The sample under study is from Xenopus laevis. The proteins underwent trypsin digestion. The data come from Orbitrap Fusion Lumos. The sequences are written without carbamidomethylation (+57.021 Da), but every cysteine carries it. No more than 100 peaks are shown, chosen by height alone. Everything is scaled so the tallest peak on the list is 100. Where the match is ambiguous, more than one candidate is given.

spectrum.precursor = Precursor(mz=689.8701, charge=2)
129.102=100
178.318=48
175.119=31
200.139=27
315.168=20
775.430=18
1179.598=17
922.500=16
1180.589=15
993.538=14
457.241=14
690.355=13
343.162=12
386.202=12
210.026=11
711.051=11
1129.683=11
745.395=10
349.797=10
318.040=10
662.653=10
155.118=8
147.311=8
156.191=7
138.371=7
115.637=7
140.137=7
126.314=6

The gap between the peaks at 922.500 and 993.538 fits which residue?
The two peaks differ by 71.038; this matches alanine (A), residue mass 71.037.

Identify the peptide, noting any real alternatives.
- AKDAAFATLISDR: 0.99

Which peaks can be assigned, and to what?
mz,ion
175.119,y1
775.430,y7
922.500,y8
993.538,y9
1179.598,y11
200.139,b2
315.168,b3
386.202,b4
457.241,b5

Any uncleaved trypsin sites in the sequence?
The enzyme failed to cut after K2, giving a count of 1.

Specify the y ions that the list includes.
y1, y7, y8, y9 and y11.